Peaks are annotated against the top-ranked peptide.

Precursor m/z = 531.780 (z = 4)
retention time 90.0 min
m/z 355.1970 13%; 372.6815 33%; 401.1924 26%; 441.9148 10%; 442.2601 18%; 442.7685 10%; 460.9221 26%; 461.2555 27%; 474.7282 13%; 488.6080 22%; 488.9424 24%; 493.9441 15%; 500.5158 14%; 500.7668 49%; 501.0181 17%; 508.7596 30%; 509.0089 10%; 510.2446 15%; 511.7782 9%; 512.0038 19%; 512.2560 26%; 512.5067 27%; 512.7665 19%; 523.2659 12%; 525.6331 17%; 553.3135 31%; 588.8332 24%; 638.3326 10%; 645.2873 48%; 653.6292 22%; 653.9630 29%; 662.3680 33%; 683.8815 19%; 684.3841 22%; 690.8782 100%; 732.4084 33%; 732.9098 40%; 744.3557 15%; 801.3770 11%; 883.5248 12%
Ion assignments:
m/z 441.9148: y11³⁺
m/z 460.9221: y12³⁺
m/z 461.2555: y12³⁺ isotope
m/z 493.9441: y13³⁺
m/z 553.3135: y9²⁺
m/z 588.8332: y10²⁺
m/z 645.2873: b6
m/z 662.3680: y11²⁺
m/z 690.8782: y12²⁺
m/z 744.3557: b7
m/z 801.3770: b8
Peptide candidates:
1) PETPGYVGFANLPNQVHRK (highly likely, 90%)
Mods: none
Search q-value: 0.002
Organism: Mus musculus
Observed mass: 2123.091 Da
Specificity: one end was not made by the enzyme
Residues the ladder does not order: P1-Y6, N11-K19

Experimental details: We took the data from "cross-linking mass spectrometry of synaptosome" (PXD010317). The sample was obtained from Mus musculus. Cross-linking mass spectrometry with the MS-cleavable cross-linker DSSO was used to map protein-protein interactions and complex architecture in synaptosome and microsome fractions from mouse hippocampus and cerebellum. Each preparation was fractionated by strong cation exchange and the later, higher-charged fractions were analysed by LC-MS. Conditions of this sample: run type: fraction series; strain: C57BL/6; material: hippocampus; extract: synaptosome fraction; treatment: DSSO cross-linking; fraction: SCX fraction 19. Digestion protease: trypsin. Instrument: LTQ Orbitrap Elite, CID.